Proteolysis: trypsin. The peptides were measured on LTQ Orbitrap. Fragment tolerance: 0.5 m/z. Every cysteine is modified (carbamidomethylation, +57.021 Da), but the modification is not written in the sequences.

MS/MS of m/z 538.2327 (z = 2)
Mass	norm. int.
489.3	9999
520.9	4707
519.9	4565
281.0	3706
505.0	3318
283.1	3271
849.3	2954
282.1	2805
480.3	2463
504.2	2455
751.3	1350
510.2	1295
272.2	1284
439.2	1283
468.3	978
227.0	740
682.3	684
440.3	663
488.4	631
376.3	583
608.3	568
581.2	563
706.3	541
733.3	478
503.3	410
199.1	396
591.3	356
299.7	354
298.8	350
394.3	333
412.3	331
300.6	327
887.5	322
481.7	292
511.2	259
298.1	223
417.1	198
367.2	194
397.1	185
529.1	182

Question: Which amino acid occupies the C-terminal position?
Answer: Arginine (R)

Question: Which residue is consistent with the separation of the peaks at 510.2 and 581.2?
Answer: Measured gap 71.0 versus residue mass 71.0: a match to alanine (A).

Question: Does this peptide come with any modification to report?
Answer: Yes: phosphorylation on S3 and phosphorylation on S7.

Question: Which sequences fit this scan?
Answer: ILS(+79.97)TAAS(+79.97)PR
Est. probability: 99%
Also possible: none in contention

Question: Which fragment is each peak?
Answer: b2 = 227.0, y2 = 272.2, b3 = 394.3, b4-H3PO4 = 397.1, y4-H3PO4 = 412.3, y3 = 439.2, b5-H3PO4 = 468.3, y8++ = 481.7, p-H3PO4++ = 489.3, y4 = 510.2, y4 isotope = 511.2, y5 = 581.2, y6 = 682.3, b7-H3PO4 = 706.3, y7-H3PO4 = 751.3, y7 = 849.3